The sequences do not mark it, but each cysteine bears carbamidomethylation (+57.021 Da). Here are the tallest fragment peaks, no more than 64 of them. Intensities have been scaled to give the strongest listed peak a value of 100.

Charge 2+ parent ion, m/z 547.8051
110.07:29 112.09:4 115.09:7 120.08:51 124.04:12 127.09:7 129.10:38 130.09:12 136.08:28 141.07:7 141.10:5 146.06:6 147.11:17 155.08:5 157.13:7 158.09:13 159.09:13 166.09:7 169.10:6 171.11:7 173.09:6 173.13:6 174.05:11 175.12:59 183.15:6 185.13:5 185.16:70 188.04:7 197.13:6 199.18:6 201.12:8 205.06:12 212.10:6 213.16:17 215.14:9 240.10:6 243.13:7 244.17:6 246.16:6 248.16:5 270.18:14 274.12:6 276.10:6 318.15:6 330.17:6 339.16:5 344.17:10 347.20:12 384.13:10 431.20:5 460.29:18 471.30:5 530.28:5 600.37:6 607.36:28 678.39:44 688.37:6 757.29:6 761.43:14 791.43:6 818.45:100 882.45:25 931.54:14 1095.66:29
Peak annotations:
- 175.12: y(1)
- 246.16: y(2)
- 347.20: y(3)
- 460.29: y(4)
- 607.36: y(5)
- 678.39: y(6)
- 882.45: y(8)
- 213.16: b(2)
- 270.18: b(3)
- 158.09: y(1)-NH3
- 330.17: y(3)-NH3
- 761.43: y(7)-CH4SO
- 818.45: y(8)-CH4SO
- 931.54: y(9)-CH4SO
- 185.16: a(2)
- 276.10: GM[Oxidation]A internal
- 318.15: LGM[Oxidation] internal
- 112.09: immonium R-NH3
- 120.08: immonium F
Peptide call: VLGM[Oxidation]AFLTAR (confidence 99%)
Mods: oxidation on M4
Formula: C49H83N13O13S
Backbone bonds with an ion: 8 of 9
From protein: Microsomal glutathione S-transferase 1 (A0A5Q0TYY0)
Residues: 25-34
Observed mass: 1093.596 Da

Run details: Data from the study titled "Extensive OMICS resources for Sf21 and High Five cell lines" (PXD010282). Organisms in this study: Spodoptera frugiperda and Trichoplusia ni. Recorded for this sample: strain: Sf21; material: cells; extract: tryptic peptides, high pH reversed-phase prefractionated; method: MaxQuant Andromeda peak list, HCD FTMS. The digestion used trypsin. These are deconvoluted peaks, so an ion of higher charge, the precursor included, can appear at its 1+ m/z.